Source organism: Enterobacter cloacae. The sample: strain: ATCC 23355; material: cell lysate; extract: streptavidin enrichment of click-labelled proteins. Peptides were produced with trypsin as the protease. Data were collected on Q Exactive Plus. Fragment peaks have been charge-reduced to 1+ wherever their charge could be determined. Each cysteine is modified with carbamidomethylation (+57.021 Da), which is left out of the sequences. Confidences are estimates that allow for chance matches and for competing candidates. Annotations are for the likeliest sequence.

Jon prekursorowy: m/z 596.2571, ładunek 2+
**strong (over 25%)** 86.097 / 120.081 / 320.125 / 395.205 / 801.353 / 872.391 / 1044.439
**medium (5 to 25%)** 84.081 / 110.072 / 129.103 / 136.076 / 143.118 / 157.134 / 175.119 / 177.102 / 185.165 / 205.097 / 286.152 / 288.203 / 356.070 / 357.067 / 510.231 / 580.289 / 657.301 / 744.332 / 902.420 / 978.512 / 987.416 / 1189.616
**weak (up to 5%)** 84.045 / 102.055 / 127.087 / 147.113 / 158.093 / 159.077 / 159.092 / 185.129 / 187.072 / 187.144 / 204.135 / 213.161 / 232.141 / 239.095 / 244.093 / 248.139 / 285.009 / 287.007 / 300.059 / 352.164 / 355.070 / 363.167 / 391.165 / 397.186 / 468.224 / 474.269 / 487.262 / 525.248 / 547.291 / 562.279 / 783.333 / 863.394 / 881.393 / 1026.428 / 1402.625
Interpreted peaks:
120.081  imm. F
801.353  y7
320.125  b3
395.205  y3
872.391  y8
1044.439  y10
744.332  y6
987.416  y9
175.119  y1
205.097  b2
657.301  y5
177.102  a2
510.231  y4
136.076  imm. Y
363.167  a4
159.077  internal DA-CO
158.093  y1-NH3
232.141  y2
1026.428  y10-H2O
244.093  internal GDA
187.072  internal DA
391.165  b4
Peptide candidates:
- FGDAGSFDYGR, confident
PTMs: none
Molecular formula: C53H70N14O18
Calculated monoisotopic mass: 1190.4993 Da
Mass error: +0.3 ppm
Measured neutral mass: 1190.500 Da
Order not shown by the fragments: none